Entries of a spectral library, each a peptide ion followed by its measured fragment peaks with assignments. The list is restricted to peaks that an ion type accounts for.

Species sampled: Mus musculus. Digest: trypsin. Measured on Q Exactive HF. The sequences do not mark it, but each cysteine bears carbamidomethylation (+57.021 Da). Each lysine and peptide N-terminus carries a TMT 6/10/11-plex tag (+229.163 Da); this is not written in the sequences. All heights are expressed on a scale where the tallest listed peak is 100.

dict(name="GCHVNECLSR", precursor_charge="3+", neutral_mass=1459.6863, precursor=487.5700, ms2={877.421: (4, "y7"), 778.353: (19, "y6"), 761.328: (6, "y6-17"), 664.312: (7, "y5"), 646.296: (3, "y5-18"), 584.282: (24, "b3"), 556.288: (21, "a3"), 535.267: (10, "y4"), 447.223: (46, "b2"), 419.228: (32, "a2"), 404.124: (9, "NEC internal"), 399.200: (5, "b5^2"), 375.235: (6, "y3"), 292.645: (11, "b3^2"), 290.081: (2, "EC internal"), 287.192: (16, "b1"), 274.123: (2, "CL internal"), 272.071: (4, "EC-18 internal"), 262.152: (6, "y2"), 246.128: (7, "CL-28 internal"), 245.125: (6, "y2-17"), 244.093: (4, "NE internal"), 230.171: (49, "tag ion"), 226.082: (3, "NE-18 internal"), 216.098: (2, "NE-28 internal"), 175.119: (32, "y1"), 158.093: (10, "y1-17"), 133.043: (10, "imm. C(cam)"), 112.088: (6, "imm. R-17"), 110.072: (100, "imm. H"), 102.056: (6, "imm. E")})
Chance of being right: 99%

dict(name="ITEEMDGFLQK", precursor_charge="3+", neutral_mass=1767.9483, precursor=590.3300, ms2={1152.548: (3, "b8"), 1124.551: (9, "a8"), 1005.478: (38, "b7"), 987.468: (2, "b7-18"), 977.480: (2, "a7"), 948.456: (29, "b6"), 930.445: (2, "b6-18"), 833.429: (7, "b5"), 821.513: (2, "y5"), 815.417: (2, "b5-18"), 805.434: (2, "a5"), 764.487: (2, "y4"), 702.388: (56, "b4"), 684.378: (5, "b4-18"), 674.393: (15, "a4"), 617.419: (26, "y3"), 600.394: (2, "y3-17"), 573.345: (27, "b3"), 555.334: (2, "b3-18"), 545.350: (7, "a3"), 504.335: (60, "y2"), 487.308: (27, "y2-17"), 486.327: (8, "y2-18"), 444.303: (12, "b2"), 426.291: (3, "b2-18"), 416.308: (1, "a2"), 376.276: (68, "y1"), 359.250: (2, "y1-17"), 343.254: (20, "b1"), 320.125: (1, "DGF internal"), 315.260: (11, "a1"), 309.213: (1, "y3^2"), 304.097: (2, "MDG internal"), 247.075: (5, "MD internal"), 244.157: (5, "y2-17^2"), 242.150: (3, "LQ internal"), 230.170: (51, "tag ion"), 205.097: (2, "GF internal"), 177.102: (6, "GF-28 internal"), 173.056: (2, "DG internal"), 120.081: (100, "imm. F"), 104.053: (16, "imm. M"), 102.056: (6, "imm. E"), 101.072: (4, "imm. Q")})
Chance of being right: 90%